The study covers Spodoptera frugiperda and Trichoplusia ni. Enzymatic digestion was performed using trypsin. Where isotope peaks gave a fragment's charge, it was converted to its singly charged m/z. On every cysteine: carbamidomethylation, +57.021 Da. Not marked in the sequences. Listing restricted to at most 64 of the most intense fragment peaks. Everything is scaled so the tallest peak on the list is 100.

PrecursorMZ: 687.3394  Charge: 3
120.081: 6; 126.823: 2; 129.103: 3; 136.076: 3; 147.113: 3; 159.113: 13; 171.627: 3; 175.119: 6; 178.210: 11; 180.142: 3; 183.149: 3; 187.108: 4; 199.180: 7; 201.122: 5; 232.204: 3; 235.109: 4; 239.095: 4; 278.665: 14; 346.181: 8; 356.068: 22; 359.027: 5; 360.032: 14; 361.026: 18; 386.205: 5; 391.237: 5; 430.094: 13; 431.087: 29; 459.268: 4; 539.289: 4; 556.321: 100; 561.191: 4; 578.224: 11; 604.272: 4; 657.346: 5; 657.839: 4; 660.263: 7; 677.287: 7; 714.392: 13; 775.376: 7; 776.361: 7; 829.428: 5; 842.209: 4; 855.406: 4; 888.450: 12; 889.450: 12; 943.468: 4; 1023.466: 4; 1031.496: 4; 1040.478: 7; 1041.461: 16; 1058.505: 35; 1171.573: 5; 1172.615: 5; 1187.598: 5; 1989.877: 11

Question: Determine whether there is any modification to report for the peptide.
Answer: No, nothing to report.

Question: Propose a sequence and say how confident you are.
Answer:
1. FDSNNVVLIDDNGTPLGNR, probability 98%

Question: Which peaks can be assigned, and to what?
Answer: 120.081 [immonium F] | 175.119 [y(1)] | 235.109 [a(2)] | 278.665 [y(5)++] | 346.181 [y(3)] | 459.268 [y(4)] | 539.289 [y(5)-NH3] | 556.321 [y(5)] | 561.191 [b(5)-NH3] | 578.224 [b(5)] | 660.263 [b(6)-NH3] | 677.287 [b(6)] | 714.392 [y(7)] | 776.361 [b(7)] | 889.450 [b(8)] | 943.468 [y(9)] | 1040.478 [y(10)-H2O] | 1041.461 [y(10)-NH3] | 1171.573 [y(11)]

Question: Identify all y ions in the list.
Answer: y1, y3, y4, y5, y7, y9 and y11.